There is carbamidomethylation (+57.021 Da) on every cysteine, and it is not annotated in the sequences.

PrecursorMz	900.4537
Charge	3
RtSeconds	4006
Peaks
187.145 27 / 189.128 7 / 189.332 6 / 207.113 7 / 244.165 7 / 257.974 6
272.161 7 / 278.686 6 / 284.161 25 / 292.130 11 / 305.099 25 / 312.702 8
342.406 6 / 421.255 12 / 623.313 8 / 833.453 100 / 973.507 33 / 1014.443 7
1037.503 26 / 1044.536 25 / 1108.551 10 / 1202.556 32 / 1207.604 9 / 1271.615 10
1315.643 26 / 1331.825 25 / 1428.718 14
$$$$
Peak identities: b3-H2O 284.161; internal YAG 292.130; y3 421.255; y5 623.313; y7 833.453; y9-CH4SO 973.507; y9 1037.503; y10 1108.551; b11 1202.556; y11-CH4SO 1207.604; y11 1271.615; b12 1315.643; b13 1428.718
Interpretation: ISTISDDRGQELLYAGM[+15.9949]PISDVFR [0.90]
Mods: oxidation on M17
Molecular formula: C117H187N31O40S
Explained intensity: 65%
Bond coverage: 8 of 23
Protein's organism: Sordaria macrospora
Observed mass: 2698.339 Da
Peptide ends: one end was not made by the enzyme

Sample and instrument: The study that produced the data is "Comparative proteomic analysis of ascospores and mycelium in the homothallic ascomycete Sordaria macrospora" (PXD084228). This one is from Sordaria macrospora. Sample details: genotype: wild type; medium: SWG medium. Proteolytic enzyme: trypsin. Recorded with HCD fragmentation (instrument: Q Exactive HF).